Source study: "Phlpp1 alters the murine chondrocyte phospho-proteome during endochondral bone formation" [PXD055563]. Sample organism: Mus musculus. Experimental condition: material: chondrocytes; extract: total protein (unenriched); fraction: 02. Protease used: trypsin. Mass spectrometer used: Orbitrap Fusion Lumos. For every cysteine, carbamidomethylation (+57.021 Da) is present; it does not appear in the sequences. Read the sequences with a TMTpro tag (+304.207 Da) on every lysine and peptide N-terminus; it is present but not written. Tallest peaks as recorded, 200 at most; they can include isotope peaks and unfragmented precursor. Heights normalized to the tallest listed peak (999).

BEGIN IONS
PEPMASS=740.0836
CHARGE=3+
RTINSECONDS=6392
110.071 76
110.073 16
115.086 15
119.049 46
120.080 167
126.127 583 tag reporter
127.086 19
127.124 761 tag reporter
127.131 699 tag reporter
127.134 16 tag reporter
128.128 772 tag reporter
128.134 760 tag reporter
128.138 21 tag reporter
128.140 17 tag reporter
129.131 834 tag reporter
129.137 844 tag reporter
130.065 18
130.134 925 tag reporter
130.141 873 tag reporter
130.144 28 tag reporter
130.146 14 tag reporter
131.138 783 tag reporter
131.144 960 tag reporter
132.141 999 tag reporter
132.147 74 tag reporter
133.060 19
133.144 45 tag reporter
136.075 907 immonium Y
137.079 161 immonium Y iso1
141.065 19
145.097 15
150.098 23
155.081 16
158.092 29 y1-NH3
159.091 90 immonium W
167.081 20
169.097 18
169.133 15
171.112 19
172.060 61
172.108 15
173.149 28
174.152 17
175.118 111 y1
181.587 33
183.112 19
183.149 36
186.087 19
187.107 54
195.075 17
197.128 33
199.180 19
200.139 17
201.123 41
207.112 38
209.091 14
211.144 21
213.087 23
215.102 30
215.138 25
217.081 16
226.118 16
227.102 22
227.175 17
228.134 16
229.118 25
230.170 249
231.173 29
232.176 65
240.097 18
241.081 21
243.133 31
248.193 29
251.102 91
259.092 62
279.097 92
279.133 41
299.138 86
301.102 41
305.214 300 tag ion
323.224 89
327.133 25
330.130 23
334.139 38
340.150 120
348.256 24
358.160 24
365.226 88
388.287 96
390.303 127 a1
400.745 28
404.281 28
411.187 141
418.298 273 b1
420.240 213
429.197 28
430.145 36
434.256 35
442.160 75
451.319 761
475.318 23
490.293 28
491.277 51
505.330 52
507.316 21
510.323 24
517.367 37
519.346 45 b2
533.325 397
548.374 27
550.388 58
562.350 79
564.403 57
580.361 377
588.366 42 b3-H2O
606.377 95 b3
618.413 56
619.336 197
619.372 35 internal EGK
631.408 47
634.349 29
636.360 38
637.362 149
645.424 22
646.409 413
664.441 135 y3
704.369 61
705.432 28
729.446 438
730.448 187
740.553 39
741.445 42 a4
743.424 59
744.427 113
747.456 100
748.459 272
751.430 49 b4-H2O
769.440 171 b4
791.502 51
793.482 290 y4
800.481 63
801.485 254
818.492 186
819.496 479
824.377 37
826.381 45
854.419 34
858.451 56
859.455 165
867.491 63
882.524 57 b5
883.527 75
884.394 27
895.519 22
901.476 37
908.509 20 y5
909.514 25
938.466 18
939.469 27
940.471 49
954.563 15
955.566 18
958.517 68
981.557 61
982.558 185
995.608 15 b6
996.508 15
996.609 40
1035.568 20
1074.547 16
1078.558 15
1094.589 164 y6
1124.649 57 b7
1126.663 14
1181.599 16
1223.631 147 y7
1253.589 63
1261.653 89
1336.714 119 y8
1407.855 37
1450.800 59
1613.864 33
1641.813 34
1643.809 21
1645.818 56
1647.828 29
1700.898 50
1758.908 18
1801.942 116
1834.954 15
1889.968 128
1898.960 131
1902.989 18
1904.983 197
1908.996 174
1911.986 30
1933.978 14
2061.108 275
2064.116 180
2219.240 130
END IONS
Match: ITSYLLEWDEGKR 99%
Modifications: only the fixed ones; Monoisotopic mass: 2217.2291 Da; Protein's organism: Mus musculus; Order taken from the database: G11-K12
Probable co-eluting peptide: DLLTAYYDVDYEK/3 at m/z 739.39, with 451.319: y1; 533.325: b2; 580.361: y2; 646.409: b3; 743.424: y3; 747.456: b4; 818.492: b5; 858.451: y4; 981.557: b6